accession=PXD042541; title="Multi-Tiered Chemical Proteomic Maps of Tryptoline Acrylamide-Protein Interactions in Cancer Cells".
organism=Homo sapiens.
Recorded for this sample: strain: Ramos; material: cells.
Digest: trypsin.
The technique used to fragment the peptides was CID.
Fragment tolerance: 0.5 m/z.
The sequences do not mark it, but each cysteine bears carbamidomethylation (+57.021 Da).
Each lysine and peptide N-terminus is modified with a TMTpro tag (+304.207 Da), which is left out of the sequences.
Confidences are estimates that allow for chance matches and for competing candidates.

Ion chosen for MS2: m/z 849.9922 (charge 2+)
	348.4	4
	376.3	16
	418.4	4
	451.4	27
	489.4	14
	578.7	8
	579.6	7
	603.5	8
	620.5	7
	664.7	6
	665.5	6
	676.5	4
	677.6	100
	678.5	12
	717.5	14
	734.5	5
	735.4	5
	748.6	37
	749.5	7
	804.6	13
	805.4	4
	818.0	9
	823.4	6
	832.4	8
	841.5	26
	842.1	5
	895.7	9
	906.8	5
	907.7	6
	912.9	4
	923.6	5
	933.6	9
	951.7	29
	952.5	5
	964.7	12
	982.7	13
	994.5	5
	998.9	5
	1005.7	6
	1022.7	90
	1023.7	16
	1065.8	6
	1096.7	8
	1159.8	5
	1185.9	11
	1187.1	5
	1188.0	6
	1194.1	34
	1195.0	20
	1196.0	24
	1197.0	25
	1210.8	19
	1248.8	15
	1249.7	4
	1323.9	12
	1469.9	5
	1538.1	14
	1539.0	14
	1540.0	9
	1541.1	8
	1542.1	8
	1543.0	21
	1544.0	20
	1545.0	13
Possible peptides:
#1 AINNSFAPEK | confident
Share of listed intensity explained: 57%
Cleavages seen: 8 of 9
Precursor neutral mass: 1697.970 Da
Order not shown by the fragments: P8-E9
Peaks accounted for:
	348.4	4 <a1+>
	376.3	16 <b1+>
	418.4	4 <n/a>
	451.4	27 <y1+>
	489.4	14 <b2+>
	578.7	8 <n/a>
	579.6	7 <n/a>
	603.5	8 <b3+>
	620.5	7 <n/a>
	664.7	6 <n/a>
	665.5	6 <n/a>
	676.5	4 <n/a>
	677.6	100 <y3+>
	678.5	12 <y3+ M+1>
	717.5	14 <b4+>
	734.5	5 <n/a>
	735.4	5 <n/a>
	748.6	37 <y4+>
	749.5	7 <y4+ M+1>
	804.6	13 <b5+>
	805.4	4 <b5+ M+1>
	818.0	9 <n/a>
	823.4	6 <n/a>
	832.4	8 <n/a>
	841.5	26 <n/a>
	842.1	5 <n/a>
	895.7	9 <y5+>
	906.8	5 <n/a>
	907.7	6 <n/a>
	912.9	4 <n/a>
	923.6	5 <a6+>
	933.6	9 <b6-H2O+>
	951.7	29 <b6+>
	952.5	5 <b6+ M+1>
	964.7	12 <y6-H2O+>
	982.7	13 <y6+>
	994.5	5 <n/a>
	998.9	5 <n/a>
	1005.7	6 <b7-NH3+>
	1022.7	90 <b7+>
	1023.7	16 <b7+ M+1>
	1065.8	6 <n/a>
	1096.7	8 <y7+>
	1159.8	5 <n/a>
	1185.9	11 <n/a>
	1187.1	5 <n/a>
	1188.0	6 <n/a>
	1194.1	34 <n/a>
	1195.0	20 <n/a>
	1196.0	24 <n/a>
	1197.0	25 <n/a>
	1210.8	19 <y8+>
	1248.8	15 <b9+>
	1249.7	4 <b9+ M+1>
	1323.9	12 <y9+>
	1469.9	5 <n/a>
	1538.1	14 <n/a>
	1539.0	14 <n/a>
	1540.0	9 <n/a>
	1541.1	8 <n/a>
	1542.1	8 <n/a>
	1543.0	21 <n/a>
	1544.0	20 <n/a>
	1545.0	13 <n/a>